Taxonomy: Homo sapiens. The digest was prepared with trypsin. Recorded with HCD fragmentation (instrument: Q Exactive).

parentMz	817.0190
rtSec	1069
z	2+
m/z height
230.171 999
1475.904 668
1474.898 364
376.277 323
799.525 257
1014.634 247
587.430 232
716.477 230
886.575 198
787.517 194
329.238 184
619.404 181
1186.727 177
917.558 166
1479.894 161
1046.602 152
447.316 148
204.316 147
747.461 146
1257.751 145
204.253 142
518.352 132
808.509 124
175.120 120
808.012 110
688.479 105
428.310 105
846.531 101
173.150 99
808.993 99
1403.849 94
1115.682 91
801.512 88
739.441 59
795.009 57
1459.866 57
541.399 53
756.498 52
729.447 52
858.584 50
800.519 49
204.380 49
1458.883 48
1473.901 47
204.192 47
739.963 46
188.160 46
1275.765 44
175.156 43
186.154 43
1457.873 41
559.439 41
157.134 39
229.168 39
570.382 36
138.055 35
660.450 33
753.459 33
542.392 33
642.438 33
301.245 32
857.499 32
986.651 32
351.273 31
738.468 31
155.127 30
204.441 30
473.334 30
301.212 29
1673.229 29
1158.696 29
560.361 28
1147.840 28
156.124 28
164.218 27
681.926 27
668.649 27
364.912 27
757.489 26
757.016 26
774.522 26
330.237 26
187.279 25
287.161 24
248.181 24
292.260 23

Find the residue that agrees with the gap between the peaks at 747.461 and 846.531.
With a residue mass of 99.068, valine (V) matches the gap of 99.070.

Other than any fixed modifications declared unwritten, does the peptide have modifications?
Yes. To report: a TMT 6/10/11-plex tag on the N-terminus, a TMT 6/10/11-plex tag on K1 and a TMT 6/10/11-plex tag on K9.

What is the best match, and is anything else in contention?
[TMT6plex]-K[TMT6plex]EAVQTAAK[TMT6plex] (confidence 0.99)

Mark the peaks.
mz,ion
376.277,y1 +K[TMT6plex]
447.316,y2 +A
518.352,y3 +A
619.404,y4 +T
747.461,y5 +Q
846.531,y6 +V
917.558,y7 +A
1046.602,y8 +E
587.430,b1 +[TMT6plex]-K[TMT6plex]
716.477,b2 +E
787.517,b3 +A
886.575,b4 +V
1014.634,b5 +Q
1115.682,b6 +T
1186.727,b7 +A
1257.751,b8 +A
729.447,y5-H2O
559.439,a1
688.479,a2
858.584,a4
808.012,parent-H2O++
808.509,parent-NH3++
230.171,whole tag

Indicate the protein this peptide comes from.
Aspartyl aminopeptidase (DNPEP, Q9ULA0), residues 21 to 29.